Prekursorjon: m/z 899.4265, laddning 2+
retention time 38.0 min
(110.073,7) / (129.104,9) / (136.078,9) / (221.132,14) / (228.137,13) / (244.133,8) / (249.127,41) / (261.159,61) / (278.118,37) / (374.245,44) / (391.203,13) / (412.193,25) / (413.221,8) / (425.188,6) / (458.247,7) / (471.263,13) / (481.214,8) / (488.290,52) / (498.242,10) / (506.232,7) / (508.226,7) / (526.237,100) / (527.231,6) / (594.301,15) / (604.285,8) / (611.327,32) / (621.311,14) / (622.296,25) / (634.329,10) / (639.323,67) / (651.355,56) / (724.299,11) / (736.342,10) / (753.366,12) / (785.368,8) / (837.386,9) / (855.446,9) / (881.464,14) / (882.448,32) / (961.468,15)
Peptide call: LDNEDHIGAWYAHEK (good, 90%)
Modifications: none
Molecular formula: C80H112N22O26
Mass error: +14.8 ppm
Explained intensity: 9%
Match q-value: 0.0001
Residues whose order the peaks leave open: L1-D2, N3-H6, G8-A12, H13-K15
Peak labels: 110.073 -> H immonium; 129.104 -> y1-H2O; 136.078 -> Y immonium; 413.221 -> y3; 724.299 -> b6; 785.368 -> y13++; 837.386 -> b7; 961.468 -> y8

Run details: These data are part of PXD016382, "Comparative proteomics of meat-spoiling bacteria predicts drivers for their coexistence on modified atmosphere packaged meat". Conditions of this sample: material: bacterial cells; medium: meat simulation medium; time: exponential growth phase. The enzyme used for digestion was trypsin. Recorded with HCD fragmentation (instrument: Q Exactive HF-X).